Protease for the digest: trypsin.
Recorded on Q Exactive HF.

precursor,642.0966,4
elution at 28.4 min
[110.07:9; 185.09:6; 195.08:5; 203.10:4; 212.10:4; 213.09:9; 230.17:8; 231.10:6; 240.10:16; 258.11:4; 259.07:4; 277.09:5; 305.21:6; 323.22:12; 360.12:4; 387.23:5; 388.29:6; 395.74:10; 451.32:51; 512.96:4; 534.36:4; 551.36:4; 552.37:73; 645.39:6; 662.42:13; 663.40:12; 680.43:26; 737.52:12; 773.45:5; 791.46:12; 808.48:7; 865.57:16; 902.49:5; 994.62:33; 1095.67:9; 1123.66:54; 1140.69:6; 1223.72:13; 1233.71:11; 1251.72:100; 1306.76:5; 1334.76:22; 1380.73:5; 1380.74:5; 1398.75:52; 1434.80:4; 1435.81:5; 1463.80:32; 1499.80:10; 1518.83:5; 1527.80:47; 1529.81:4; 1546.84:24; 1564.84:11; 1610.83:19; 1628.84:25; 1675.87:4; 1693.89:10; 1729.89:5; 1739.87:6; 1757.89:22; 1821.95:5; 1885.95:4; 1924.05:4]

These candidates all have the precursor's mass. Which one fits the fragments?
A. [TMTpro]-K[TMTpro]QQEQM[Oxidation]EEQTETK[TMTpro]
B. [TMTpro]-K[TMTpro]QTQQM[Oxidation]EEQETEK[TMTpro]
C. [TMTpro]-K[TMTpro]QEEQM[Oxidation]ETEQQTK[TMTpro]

Select C ([TMTpro]-K[TMTpro]QEEQM[Oxidation]ETEQQTK[TMTpro]). How many b and y ions does each candidate match? 4 for A, 3 for B and 14 for C.

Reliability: 0.99
Peak annotations:
| m/z | ion |
|---|---|
| 1251.72 | b(5) |
| 552.37 | y(2) |
| 1123.66 | b(4) |
| 1398.75 | b(6) |
| 451.32 | y(1) |
| 1527.80 | b(7) |
| 994.62 | b(3) |
| 1463.80 | b(7)-CH4SO |
| 680.43 | y(3) |
| 1628.84 | b(8) |
| 1334.76 | b(6)-CH4SO |
| 1757.89 | b(9) |
| 1610.83 | b(8)-H2O |
| 865.57 | b(2) |
| 240.10 | internal QE-H2O |
| 662.42 | y(3)-H2O |
| 1223.72 | a(5) |
| 737.52 | b(1) |
| 791.46 | y(4)-NH3 |
| 663.40 | y(3)-NH3 |
| 1564.84 | b(8)-CH4SO |
| 1233.71 | b(5)-H2O |
| 1693.89 | b(9)-CH4SO |
| 395.74 | y(4)-H2O 2+ |
| 1499.80 | a(7) |
| 213.09 | internal ET-H2O |
| 1095.67 | a(4) |
| 808.48 | y(4) |
| 305.21 | tag ion |
| 231.10 | internal ET |
| 1739.87 | b(9)-H2O |
| 277.09 | internal M[Oxidation]E |
| 1380.74 | b(6)-H2O |
| 1729.89 | a(9) |
| 1821.95 | b(10)-CH4SO |
| 259.07 | internal M[Oxidation]E-H2O |
| 258.11 | internal QE |
| 1885.95 | b(10) |
| 534.36 | y(2)-H2O |
| 203.10 | internal ET-CO |